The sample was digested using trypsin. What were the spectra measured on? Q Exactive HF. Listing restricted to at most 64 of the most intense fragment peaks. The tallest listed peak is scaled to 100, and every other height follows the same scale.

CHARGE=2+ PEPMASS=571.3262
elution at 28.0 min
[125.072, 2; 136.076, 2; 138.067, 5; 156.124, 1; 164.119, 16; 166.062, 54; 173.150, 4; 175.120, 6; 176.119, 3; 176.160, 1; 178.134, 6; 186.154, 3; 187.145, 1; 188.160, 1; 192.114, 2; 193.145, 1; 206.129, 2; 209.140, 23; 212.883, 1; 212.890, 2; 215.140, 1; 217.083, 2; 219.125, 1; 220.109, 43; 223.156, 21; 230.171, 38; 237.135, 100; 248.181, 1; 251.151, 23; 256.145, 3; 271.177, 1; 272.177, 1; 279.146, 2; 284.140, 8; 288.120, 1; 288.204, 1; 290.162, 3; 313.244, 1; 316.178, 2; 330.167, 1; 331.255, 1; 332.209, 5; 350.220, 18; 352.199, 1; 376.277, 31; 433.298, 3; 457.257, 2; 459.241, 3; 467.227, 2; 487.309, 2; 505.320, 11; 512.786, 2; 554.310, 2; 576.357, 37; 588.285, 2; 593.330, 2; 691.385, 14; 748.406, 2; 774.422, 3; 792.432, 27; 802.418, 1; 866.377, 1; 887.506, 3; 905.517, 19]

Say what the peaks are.
mz,ion
376.277,y1 +K(tmt)
505.320,y2 +E
576.357,y3 +A
691.385,y4 +D
792.432,y5 +T
905.517,y6 +L
237.135,b2 +VH
350.220,b3 +L
487.309,y2-H2O
774.422,y5-H2O
887.506,y6-H2O
512.786,y7-H2O^2
219.125,b2-H2O
332.209,b3-H2O
209.140,a2
187.145,int(LT-CO)
215.140,int(LT)
217.083,int(TD)
223.156,int(HL-CO)
251.151,int(HL)
288.120,int(TDA)
330.167,int(LTD)
352.199,int(HLT)
467.227,int(HLTD)
230.171,intact tag

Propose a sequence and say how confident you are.
VHLTDAEK(tmt) - 99%